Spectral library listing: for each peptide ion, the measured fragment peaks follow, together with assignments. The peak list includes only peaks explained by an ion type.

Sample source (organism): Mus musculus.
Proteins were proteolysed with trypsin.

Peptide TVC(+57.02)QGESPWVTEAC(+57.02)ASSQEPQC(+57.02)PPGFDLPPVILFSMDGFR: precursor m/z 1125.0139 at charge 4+
120.081   9 immonium F
133.043   10 immonium C(cam)
159.091   5 immonium W
169.134   6 PV-CO internal
173.128   6 a2
175.119   10 y1
195.112   4 PP internal
197.128   7 PV internal
201.123   8 b2
226.118   16 PQ internal
231.096   5 TE internal
232.074   5 AC(+57.02) internal
252.134   5 PPG internal
258.108   4 QE internal
289.097   14 C(+57.02)Q internal
294.181   14 PPV internal
345.139   5 SQE internal
361.154   6 b3
379.209   34 y3
386.149   24 PQC(+57.02) internal
399.205   8 PPGF internal
407.265   11 LPPV internal
417.175   9 PGFD internal
514.229   53 PPGFD internal
520.348   5 PPVIL internal
530.257   4 PGFDL internal
625.276   7 y5
627.315   27 PPGFDL internal
641.334   4 y11++
641.838   5 y11++ M+1
657.267   7 b6-H2O
658.255   3 b6-NH3
675.272   12 b6
689.863   100 y12++
712.308   18 y6
744.295   8 b7-H2O
762.310   12 b7
972.460   24 y8
1003.017   37 y18++
1003.518   58 y18++ M+1
1027.427   4 b9-H2O
1028.423   5 b9-NH3
1045.440   12 b9
1083.031   4 y19++
1085.542   17 y9
1144.510   13 b10
1184.615   4 y10
1185.610   4 y10 M+1
1195.585   5 y21++
1196.087   13 y21++ M+1
1245.556   4 b11
1281.672   25 y11
1378.719   72 y12
1491.800   5 y13
Certainty: firm, 99%

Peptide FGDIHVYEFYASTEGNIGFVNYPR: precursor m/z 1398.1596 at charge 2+
110.072   37 immonium H
120.081   4 immonium F
175.119   6 y1
209.139   14 HV-CO internal
237.134   21 HV internal
251.150   15 IH internal
255.144   6 y2-NH3
272.171   18 y2
320.123   19 b3
350.219   14 IHV internal
400.197   6 HVY internal
405.213   10 a4
423.198   7 GDIH internal
433.206   4 b4
435.234   10 y3
529.238   6 HVYE internal
532.255   3 y4-NH3
542.271   51 a5
549.278   16 y4
552.255   4 b5-H2O
570.266   100 b5
641.341   39 a6
648.345   12 y5
651.320   5 b6-H2O
669.334   99 b6
795.412   7 y6
804.403   10 a7
814.381   4 b7-H2O
832.398   28 b7
852.435   30 y7
933.440   4 a8
961.440   30 b8
965.519   9 y8
1079.551   5 y9
1080.515   7 a9
1108.511   19 b9
1136.583   29 y10
1265.631   12 y11
1271.572   13 b10
1342.604   11 b11
1366.675   13 y12
1389.148   3 parent-H2O++
1389.644   9 parent-NH3++
1429.638   3 b12
1436.681   3 y13-NH3
1453.703   35 y13
1524.744   38 y14
1687.807   27 y15
1963.926   14 y17
1964.921   19 y17 M+1
2126.971   30 y18
Certainty: firm, 99%